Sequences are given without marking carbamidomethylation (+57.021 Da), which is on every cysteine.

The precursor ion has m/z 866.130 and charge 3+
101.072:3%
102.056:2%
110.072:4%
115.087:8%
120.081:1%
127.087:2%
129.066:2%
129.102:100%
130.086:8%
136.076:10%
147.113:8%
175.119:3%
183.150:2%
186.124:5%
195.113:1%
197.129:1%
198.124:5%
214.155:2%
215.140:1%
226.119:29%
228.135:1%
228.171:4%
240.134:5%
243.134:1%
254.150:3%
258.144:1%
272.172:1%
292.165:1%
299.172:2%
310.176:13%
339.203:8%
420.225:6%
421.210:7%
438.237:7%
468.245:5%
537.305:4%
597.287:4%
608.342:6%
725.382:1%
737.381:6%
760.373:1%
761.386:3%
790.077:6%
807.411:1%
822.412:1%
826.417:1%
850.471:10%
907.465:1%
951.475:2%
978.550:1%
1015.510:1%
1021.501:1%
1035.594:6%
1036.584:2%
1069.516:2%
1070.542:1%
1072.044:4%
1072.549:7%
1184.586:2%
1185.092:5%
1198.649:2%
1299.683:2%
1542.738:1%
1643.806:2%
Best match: VKPQLEEKTNETYGKLEAVQYK picked at isotope +1
Confidence in the match: fairly confident
Competing matches: none close
Modifications: none | Chemical formula: C116H187N29O38 | Calculated mass: 2594.3592 Da | Cleavages seen: 15 of 21 | Source protein: Cystatin-A (CSTA, P01040) | Residues: 23-44 | Organism: Homo sapiens | Measured neutral mass: 2595.368 Da (M+1 peak) | Stretches of unproven order: V1-K2, P3-Q4, E6-K8, T9-E11
Labelled peaks:
y1-H2O	129.10
y2	310.18
immonium Y	136.08
y7	850.47
y1	147.11
b6-H2O++	339.20
y1-NH3	130.09
y3-NH3	421.21
y3	438.24
y18++ isotope	1072.55
y20+++	790.08
y3-H2O	420.23
y9	1035.59
y5	608.34
y6	737.38
int. PQLE	468.25
y20++ isotope	1185.09
int. PQLEE	597.29
y18++	1072.04
b2	228.17
y4	537.31
immonium Q	101.07
y20++	1184.59
b9-NH3	1036.58
y10	1198.65
immonium E	102.06
y14	1643.81
int. AVQ	299.17
y11	1299.68
y2-H2O	292.17
y17++	1015.51
int. PQLEEK	725.38
y8	978.55
b7-NH3	807.41
y14++	822.41

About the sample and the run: Sample species: Homo sapiens. Recorded for this sample: material: peripheral blood mononuclear cells; treatment: inflammatory stimulation; extract: cytoplasmic protein fraction; method: Q Exactive, shotgun LC-MS/MS. The peptides come from proteins digested with trypsin. Ion dissociation was performed by HCD.